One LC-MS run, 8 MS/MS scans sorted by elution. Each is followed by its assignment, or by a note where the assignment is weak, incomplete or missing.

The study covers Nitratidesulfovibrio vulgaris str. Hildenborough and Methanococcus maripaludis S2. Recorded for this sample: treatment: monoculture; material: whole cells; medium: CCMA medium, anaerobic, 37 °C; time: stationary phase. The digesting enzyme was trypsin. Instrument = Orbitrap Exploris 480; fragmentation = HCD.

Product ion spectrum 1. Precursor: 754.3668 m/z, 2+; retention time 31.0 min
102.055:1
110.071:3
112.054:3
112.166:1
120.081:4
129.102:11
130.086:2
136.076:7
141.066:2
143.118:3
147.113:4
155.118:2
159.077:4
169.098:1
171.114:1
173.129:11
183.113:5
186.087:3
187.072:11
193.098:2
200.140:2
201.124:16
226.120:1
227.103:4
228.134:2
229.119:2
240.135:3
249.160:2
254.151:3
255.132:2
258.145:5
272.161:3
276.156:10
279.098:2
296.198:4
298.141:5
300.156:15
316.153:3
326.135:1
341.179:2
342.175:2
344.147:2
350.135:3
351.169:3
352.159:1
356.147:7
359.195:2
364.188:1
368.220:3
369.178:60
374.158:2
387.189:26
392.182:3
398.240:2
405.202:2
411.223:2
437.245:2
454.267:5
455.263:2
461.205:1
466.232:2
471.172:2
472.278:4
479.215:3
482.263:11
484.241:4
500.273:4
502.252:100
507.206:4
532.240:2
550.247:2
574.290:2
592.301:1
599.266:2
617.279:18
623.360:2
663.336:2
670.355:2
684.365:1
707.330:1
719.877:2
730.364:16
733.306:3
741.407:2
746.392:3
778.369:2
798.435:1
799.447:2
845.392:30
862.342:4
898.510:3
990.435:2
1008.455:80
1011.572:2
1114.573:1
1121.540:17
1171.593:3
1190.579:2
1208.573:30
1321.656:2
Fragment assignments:
- 502.252: y4
- 1008.455: y8
- 369.178: b4-18
- 845.392: y7
- 1208.573: y10
- 387.189: b4
- 617.279: y5
- 1121.540: y9
- 730.364: y6
- 201.124: int IS
- 300.156: b3
- 482.263: b5-18
- 187.072: b2
- 173.129: int IS-28
- 129.102: y1-18
- 276.156: y2
- 356.147: int PEE
- 136.076: Imm-Y
- 298.141: int DIS-18
- 258.145: y2-18
- 183.113: int IS-18
- 147.113: y1
- 500.273: b5
- 484.241: y4-18
- 472.278: a5
- 227.103: int PE
- 159.077: a2
- 272.161: a3
- 316.153: int DIS
- 479.215: int SIYD
- 392.182: int IYD
- 130.086: y1-17
- 229.119: int DI
- 405.202: y3
- 471.172: int DPEE
- 599.266: y5-18
- 359.195: a4
- 279.098: int YD
- 778.369: b7
- 344.147: int DID
- 1321.656: y11
- 663.336: b6
- 102.055: Imm-E
- 364.188: int SIY
Candidates, best first:
- ADISIYDIDPEEK - 0.99

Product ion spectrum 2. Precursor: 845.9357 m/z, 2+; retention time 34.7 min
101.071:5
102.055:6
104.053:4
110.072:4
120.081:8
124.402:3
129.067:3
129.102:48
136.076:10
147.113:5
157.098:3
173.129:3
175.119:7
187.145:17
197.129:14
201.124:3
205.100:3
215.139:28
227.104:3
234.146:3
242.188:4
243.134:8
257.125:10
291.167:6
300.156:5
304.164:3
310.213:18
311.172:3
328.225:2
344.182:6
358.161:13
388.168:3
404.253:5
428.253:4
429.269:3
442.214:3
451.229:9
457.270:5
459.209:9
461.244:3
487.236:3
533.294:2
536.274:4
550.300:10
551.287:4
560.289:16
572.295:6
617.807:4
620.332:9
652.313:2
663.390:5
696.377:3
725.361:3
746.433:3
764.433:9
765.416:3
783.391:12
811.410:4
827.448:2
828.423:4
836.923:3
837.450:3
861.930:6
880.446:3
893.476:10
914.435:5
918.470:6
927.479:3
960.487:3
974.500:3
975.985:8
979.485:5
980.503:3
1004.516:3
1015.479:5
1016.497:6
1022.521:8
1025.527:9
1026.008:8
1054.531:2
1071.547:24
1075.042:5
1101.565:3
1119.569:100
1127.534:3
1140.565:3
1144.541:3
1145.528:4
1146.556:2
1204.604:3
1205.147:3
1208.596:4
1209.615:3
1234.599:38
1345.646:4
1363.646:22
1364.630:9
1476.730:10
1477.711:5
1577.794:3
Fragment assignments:
- 1119.569: y9
- 1234.599: y10
- 215.139: b2
- 1363.646: y11
- 310.213: b3-18
- 187.145: a2
- 560.289: y9(2+)
- 197.129: b2-18
- 358.161: int LED
- 1476.730: y12
- 550.300: y4
- 893.476: y7
- 451.229: y3
- 764.433: y6
- 459.209: int TLED
- 243.134: int LE
- 1022.521: y8
- 120.081: Imm-F
- 175.119: y1
- 572.295: b5
- 344.182: int TLE
- 102.055: Imm-E
- 663.390: y5
- 457.270: b4
- 1345.646: y11-18
- 551.287: y9-18(2+)
- 617.807: y10(2+)
- 304.164: y2
- 227.104: int PE
- 429.269: a4
- 836.923: prec-18(2+)
- 1101.565: y9-18
- 1004.516: y8-18
- 1577.794: y13
- 746.433: y6-18
- 328.225: b3
Candidates, best first:
- ITLEDPEETIVFER - 0.99
Likely also present: AGQMVVDITGGEGIHPPNLMVGGMR, 3+, precursor 846.09. Ions: b2 129.067, b3 257.125, b4 388.168, b5 487.236, y9 974.500, y10 1071.547

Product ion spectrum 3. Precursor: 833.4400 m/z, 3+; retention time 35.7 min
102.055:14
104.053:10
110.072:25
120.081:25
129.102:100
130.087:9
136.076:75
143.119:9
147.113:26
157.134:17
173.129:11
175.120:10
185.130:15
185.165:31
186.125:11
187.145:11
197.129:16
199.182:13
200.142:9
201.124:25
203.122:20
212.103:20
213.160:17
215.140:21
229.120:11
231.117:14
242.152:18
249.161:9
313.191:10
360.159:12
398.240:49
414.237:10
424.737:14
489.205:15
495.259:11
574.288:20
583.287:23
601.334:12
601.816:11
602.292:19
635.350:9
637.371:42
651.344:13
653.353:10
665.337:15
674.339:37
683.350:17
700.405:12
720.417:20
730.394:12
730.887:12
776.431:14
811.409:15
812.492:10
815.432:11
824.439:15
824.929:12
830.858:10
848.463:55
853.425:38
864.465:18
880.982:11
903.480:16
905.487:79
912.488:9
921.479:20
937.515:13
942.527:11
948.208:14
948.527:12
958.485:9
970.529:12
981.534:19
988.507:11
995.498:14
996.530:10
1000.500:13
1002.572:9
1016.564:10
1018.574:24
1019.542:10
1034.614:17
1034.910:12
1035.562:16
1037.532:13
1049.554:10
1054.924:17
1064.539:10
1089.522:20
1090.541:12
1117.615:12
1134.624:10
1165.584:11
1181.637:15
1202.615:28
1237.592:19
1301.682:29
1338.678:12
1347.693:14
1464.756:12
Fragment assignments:
- 129.102: y1-18
- 136.076: Imm-Y
- 398.240: y4
- 637.371: y7
- 1301.682: b11
- 1202.615: b10
- 147.113: y1
- 120.081: Imm-F
- 1089.522: b9
- 921.479: y10
- 203.122: a2
- 602.292: b5
- 864.465: y9
- 489.205: b4
- 231.117: b2
- 102.055: Imm-E
- 651.344: b11(2+)
- 730.394: b6
- 1090.541: b20-18(2+)
- 360.159: b3
- 1464.756: b12
- 601.816: b10(2+)
- 104.053: Imm-M
- 130.087: y1-17
Candidates, best first:
- MVEEIKPDFIVYIGP(ox)NPAAPGPK - 0.65
- MVEEIKPDFIVYIGPNPAAP(ox)GPK - 0.15
- MVEEIKPDFIVYIGPNP(ox)AAPGPK - 0.10
- MVEEIKPDFIVYIGPNPAAPGP(ox)K - 0.05
Positional isomers that this scan does not fully resolve.

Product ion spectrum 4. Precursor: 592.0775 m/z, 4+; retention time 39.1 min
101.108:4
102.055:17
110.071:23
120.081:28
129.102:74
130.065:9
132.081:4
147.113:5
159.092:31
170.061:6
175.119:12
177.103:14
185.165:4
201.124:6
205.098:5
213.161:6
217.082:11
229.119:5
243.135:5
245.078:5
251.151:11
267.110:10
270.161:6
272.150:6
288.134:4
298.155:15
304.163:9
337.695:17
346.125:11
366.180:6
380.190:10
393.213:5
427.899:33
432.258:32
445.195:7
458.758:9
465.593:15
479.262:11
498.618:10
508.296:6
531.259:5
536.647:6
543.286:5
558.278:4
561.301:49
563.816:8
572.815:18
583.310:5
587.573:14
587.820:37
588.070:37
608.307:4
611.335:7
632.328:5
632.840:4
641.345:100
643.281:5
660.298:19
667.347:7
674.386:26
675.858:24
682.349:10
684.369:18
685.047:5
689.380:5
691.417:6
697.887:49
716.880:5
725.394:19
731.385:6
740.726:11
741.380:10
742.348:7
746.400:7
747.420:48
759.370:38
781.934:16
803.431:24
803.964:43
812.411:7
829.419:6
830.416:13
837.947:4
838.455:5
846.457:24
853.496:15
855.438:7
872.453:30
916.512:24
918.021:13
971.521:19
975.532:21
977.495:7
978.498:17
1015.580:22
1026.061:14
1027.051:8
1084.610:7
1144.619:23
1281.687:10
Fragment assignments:
- 641.345: y10(2+)
- 561.301: y4
- 697.887: y11(2+)
- 747.420: y12(2+)
- 803.964: y13(2+)
- 759.370: b6
- 588.070: prec-17(4+) isotope
- 587.820: prec-17(4+)
- 427.899: y10(3+)
- 432.258: y3
- 159.092: Imm-W
- 872.453: b7
- 674.386: y5
- 916.512: y7
- 675.858: b11(2+)
- 803.431: y6
- 846.457: b14(2+)
- 1144.619: y9
- 110.071: Imm-H
- 1015.580: y8
- 975.532: y16(2+)
- 725.394: b12(2+)
- 971.521: b8
- 660.298: b5
- 572.815: y9(2+)
- 684.369: y17(3+)
- 102.055: Imm-E
- 337.695: y5(2+)
- 781.934: b13(2+)
- 853.496: y14(2+)
- 465.593: y11(3+)
- 298.155: b2-17
- 587.573: prec-18(4+)
- 1026.061: y17(2+)
- 918.021: y15(2+)
- 175.119: y1
- 346.125: int TDE
- 217.082: int TD
- 251.151: int LH
- 479.262: int VLHE
- 1281.687: y10
- 267.110: int HE
- 498.618: y12(3+)
- 380.190: b6(2+)
- 458.758: y7(2+)
- 304.163: y2
- 563.816: y9-18(2+)
- 445.195: int TDEV
- 1084.610: b9
- 746.400: y18(3+)
- 742.348: b6-17
- 667.347: b11-17(2+)
- 611.335: b10(2+)
- 272.150: y4-18(2+)
- 201.124: int EV-28
- 213.161: int VL
- 508.296: y8(2+)
- 366.180: int HEV
- 229.119: int EV
- 838.455: b14-17(2+) isotope
- 531.259: b4
- 643.281: b5-17
- 543.286: y4-18
- 393.213: y6-18(2+)
- 245.078: int DE
- 689.380: y11-17(2+)
- 716.880: b12-17(2+)
- 243.135: int LE
- 288.134: int WT
- 837.947: b14-17(2+)
- 101.108: a1
- 185.165: int VL-28
Candidates, best first:
- KWTDEVLVLHEVLEIEKER - 0.99

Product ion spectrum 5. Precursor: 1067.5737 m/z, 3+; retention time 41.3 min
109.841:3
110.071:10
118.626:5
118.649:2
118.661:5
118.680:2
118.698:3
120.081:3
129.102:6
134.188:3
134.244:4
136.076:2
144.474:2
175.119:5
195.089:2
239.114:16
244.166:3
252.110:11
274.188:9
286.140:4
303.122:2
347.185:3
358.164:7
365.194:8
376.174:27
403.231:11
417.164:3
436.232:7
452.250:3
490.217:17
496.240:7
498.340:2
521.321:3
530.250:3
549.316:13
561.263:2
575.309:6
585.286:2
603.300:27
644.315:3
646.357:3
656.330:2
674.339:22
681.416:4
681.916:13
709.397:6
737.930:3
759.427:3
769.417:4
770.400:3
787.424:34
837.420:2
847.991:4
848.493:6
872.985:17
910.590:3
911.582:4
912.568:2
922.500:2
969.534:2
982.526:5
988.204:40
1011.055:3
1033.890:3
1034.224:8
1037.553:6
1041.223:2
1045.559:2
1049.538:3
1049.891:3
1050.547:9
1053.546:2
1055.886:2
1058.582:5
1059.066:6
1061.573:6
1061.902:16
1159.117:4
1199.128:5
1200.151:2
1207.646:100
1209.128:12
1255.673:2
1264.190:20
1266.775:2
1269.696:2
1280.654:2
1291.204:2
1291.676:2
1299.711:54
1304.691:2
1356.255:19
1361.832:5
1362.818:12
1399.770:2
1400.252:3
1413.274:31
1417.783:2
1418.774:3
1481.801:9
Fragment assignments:
- 1207.646: y9
- 1299.711: y23(2+)
- 988.204: y26(3+)
- 787.424: b7
- 1413.274: y25(2+)
- 603.300: b5
- 376.174: b3
- 674.339: b6
- 1264.190: y22(2+)
- 1356.255: y24(2+)
- 872.985: y14(2+)
- 490.217: b4
- 239.114: b2
- 1061.902: prec-17(3+)
- 403.231: y3
- 252.110: int HN
- 110.071: Imm-H
- 274.188: y2
- 1481.801: y26(2+)
- 1034.224: y27(3+) isotope
- 365.194: int HNI
- 358.164: b3-18
- 436.232: int HNIA
- 575.309: a5
- 1061.573: prec-18(3+)
- 709.397: y11(2+)
- 175.119: y1
- 1199.128: y21-17(2+)
- 1159.117: y20(2+)
- 769.417: b7-18
- 770.400: b7-17
- 1033.890: y27(3+)
- 759.427: a7
- 646.357: y5
- 1255.673: y22-17(2+)
- 1417.783: y11
- 585.286: b5-18
- 136.076: Imm-Y
- 656.330: b6-18
- 1399.770: y11-18
- 922.500: y7
Candidates, best first:
- THHNIALPGGMVLDVVEPLRELYKDEVR - 0.99

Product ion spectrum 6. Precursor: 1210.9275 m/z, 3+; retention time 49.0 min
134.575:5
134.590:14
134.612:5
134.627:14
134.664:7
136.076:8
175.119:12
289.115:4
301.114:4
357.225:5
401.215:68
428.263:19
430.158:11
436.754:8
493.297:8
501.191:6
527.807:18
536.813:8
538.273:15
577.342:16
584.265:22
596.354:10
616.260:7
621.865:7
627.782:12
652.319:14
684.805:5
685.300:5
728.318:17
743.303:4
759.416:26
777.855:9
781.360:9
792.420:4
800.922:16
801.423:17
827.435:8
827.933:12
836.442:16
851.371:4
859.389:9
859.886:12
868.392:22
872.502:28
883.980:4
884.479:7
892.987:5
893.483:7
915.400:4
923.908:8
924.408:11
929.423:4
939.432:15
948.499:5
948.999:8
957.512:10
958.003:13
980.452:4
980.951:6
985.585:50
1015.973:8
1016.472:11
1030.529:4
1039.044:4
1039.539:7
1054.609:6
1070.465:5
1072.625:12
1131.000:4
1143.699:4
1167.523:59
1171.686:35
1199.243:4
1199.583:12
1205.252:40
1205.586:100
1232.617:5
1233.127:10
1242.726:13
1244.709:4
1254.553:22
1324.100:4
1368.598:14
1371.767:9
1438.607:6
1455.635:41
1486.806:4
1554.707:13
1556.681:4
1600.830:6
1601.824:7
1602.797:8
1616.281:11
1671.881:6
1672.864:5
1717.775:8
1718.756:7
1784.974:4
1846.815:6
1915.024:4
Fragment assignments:
- 1205.586: prec-17(3+) isotope
- 401.215: y3
- 1167.523: y10
- 985.585: b9
- 1455.635: y13
- 1205.252: prec-17(3+)
- 1171.686: b11
- 872.502: b8
- 759.416: b7
- 584.265: y10(2+)
- 1254.553: y11
- 868.392: y7
- 428.263: b4
- 527.807: b10-18(2+)
- 728.318: y13(2+)
- 801.423: b15(2+) isotope
- 577.342: b11-18(2+)
- 836.442: b16(2+)
- 800.922: b15(2+)
- 538.273: y4
- 939.432: y8
- 1368.598: y12
- 652.319: y5
- 1554.707: y14
- 1242.726: b12
- 859.886: y15(2+) isotope
- 1072.625: b10
- 827.933: b16-17(2+)
- 627.782: y11(2+)
- 175.119: y1
- 430.158: int AEND
- 924.408: y16(2+) isotope
- 1016.472: y18(2+) isotope
- 596.354: b6
- 1233.127: b23(2+) isotope
- 957.512: b18(2+)
- 859.389: y15(2+)
- 1371.767: b13
- 781.360: y6
- 777.855: y14(2+)
- 436.754: b8(2+)
- 948.999: b18-17(2+)
- 136.076: Imm-Y
- 923.908: y16(2+)
- 827.435: b16-18(2+)
- 1717.775: y15
- 536.813: b10(2+)
- 493.297: b9(2+)
- 1015.973: y18(2+)
- 1601.824: b15 isotope
- 884.479: b17-17(2+)
- 1039.539: b19(2+) isotope
- 621.865: b12(2+)
- 893.483: b17(2+) isotope
- 1600.830: b15
- 1054.609: b10-18
- 980.951: y17(2+) isotope
- 1846.815: y16
- 1438.607: y13-17
- 1671.881: b16
- 1232.617: b23(2+)
- 892.987: b17(2+)
- 948.499: b18-18(2+)
- 684.805: y12(2+)
- 1070.465: y9
- 357.225: b3
- 1784.974: b17
- 883.980: b17-18(2+)
- 301.114: int NDA
- 1143.699: a11
- 980.452: y17(2+)
- 851.371: y7-17
- 915.400: y16-17(2+)
- 289.115: int SNS
- 1030.529: b19-17(2+)
- 1039.044: b19(2+)
Candidates, best first:
- RVTAPAYLISVAENDAIEYVSNSPMASENHPER - 0.99

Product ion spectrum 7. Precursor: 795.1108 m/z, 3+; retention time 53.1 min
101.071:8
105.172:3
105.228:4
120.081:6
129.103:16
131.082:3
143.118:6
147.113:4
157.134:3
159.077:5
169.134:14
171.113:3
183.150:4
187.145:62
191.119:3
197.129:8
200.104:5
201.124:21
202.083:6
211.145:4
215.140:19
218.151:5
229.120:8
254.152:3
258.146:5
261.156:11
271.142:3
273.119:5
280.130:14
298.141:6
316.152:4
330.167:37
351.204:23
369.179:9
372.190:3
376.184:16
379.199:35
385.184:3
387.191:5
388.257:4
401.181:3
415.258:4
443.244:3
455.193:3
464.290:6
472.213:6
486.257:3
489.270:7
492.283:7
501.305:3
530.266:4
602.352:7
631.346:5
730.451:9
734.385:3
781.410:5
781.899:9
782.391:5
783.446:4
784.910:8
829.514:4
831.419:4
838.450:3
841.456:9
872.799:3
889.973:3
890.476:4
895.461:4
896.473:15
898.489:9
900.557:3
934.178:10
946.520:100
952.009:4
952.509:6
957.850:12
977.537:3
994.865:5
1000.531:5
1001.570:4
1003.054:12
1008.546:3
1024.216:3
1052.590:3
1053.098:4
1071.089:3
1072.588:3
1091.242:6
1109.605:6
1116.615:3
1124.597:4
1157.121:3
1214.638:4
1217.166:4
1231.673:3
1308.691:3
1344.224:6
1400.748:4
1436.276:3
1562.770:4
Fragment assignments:
- 946.520: y17(2+)
- 379.199: b4
- 351.204: a4
- 201.124: y2-17
- 129.103: y1-18
- 280.130: b3
- 1003.054: y18(2+)
- 841.456: y15(2+)
- 784.910: y14(2+)
- 101.071: Imm-Q
- 492.283: b5
- 464.290: a5
- 120.081: Imm-F
- 218.151: y2
- 1053.098: y19(2+) isotope
- 783.446: y7
- 388.257: y4
- 147.113: y1
- 1052.590: y19(2+)
- 734.385: y13(2+)
Candidates, best first:
- (pyro)-QAPVIPLITGQRVEDTFFGLAK - 0.90

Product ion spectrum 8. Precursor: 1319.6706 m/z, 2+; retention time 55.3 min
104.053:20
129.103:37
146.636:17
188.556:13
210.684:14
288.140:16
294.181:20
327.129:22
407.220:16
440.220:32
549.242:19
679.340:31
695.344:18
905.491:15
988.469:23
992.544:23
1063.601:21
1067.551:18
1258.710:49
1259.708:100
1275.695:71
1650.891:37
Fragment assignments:
- 1259.708: y12
- 129.103: y1-18
- 679.340: y6
- 992.544: y9
- 327.129: int NPD
- 294.181: y2
- 104.053: Imm-M
- 905.491: y8
Candidates, best first:
- M(ox)VGFNPDNIDFIPVASLLGDNVFK - 0.55